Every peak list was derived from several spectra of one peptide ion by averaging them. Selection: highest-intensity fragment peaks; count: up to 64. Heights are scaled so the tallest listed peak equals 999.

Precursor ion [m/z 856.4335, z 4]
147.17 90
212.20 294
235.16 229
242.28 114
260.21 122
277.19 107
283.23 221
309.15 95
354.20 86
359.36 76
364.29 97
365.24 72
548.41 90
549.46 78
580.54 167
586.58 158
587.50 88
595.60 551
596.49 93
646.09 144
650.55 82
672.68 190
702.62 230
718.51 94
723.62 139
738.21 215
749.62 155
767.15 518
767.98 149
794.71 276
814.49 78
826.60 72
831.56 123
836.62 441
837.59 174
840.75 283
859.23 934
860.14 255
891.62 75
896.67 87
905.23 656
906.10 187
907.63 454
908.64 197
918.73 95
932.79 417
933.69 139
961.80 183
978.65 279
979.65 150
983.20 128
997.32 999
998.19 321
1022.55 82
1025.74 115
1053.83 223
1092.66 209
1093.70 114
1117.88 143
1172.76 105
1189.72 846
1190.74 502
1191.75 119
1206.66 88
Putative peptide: ALPHEMLDLADHMLEFELQPNAASYNLVLK - 0.99
Molecular formula: C154H240N38O46S2
Calculated monoisotopic mass: 3421.7050 Da
Intensity explained: 59%
Identified fragments:
y1+	147.17
y2-H2O+	242.28
y2+	260.21
y3+	359.36
b5+	548.41
y5+	586.58
y11++	595.60
b12++	672.68
b13++	738.21
y6+	749.62
b14++	794.71
y7+	836.62
y7+ isotope	837.59
b15++	859.23
y8+	907.63
y8+ isotope	908.64
y16++	918.73
b16++	932.79
y9+	978.65
y9+ isotope	979.65
b17++	997.32
b27+++	1022.55
b18++	1053.83
y10+	1092.66
y10+ isotope	1093.70
b19++	1117.88
y11-NH3+	1172.76
y11+	1189.72
y11+ isotope	1190.74
b11+	1206.66

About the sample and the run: Organism(s): Zea mays. Precursors were fragmented using HCD. MS2 resolution: low (0.5 m/z tolerance).